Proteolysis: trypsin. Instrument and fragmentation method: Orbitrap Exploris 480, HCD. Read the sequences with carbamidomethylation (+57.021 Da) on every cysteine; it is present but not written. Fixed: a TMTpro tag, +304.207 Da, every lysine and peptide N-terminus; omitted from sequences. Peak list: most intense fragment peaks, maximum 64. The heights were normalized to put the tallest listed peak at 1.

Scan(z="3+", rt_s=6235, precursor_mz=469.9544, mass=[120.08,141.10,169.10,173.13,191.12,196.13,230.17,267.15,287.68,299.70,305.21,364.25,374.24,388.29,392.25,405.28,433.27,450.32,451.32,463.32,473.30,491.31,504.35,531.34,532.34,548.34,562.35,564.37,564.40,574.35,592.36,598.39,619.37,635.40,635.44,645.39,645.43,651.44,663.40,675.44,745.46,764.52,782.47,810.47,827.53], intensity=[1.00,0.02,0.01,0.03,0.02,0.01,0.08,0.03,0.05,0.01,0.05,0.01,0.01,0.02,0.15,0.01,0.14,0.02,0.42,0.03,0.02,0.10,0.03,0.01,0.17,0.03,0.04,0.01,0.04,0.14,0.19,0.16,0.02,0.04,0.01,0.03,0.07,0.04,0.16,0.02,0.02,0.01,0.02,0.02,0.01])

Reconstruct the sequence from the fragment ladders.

The precursor at m/z 469.9544, charge 3+, has a neutral mass of 1406.841 Da.

Series: y; read from: C-terminus; start: water plus a proton (19.018):
y1 451.32: +432.30 = K(+304.21)
y2 598.39: +147.07 = F
y3 745.46: +147.07 = F
Delta mass, final y ion to intact peptide (MH+): 662.39 = an open gap

b series (read from the N-terminus; start 1.007, a proton):
b1 392.25: +391.24 = S with the terminal +304.21
b2 491.31: +99.06 = V
b3 592.36: +101.05 = T
b4 663.40: +71.04 = A
b5 810.47: +147.07 = F
(MH+ - H2O) less the final b ion: 579.37 = tentatively F + K(+304.21), order unknown

Peptide matched to the spectrum: SVTAFFK, computed mass 1406.842 Da.

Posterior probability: 99%
Peak identities:
mz,ion
120.08,imm F
451.32,y1+
592.36,b3+
663.40,b4+
598.39,y2+
392.25,b1+
574.35,b3-H2O+
491.31,b2+
305.21,whole tag
635.40,a4+
645.39,b4-H2O+
463.32,a2+
810.47,b5+
782.47,a5+
745.46,y3+
473.30,b2-H2O+
299.70,y2++
564.37,a3+
364.25,a1+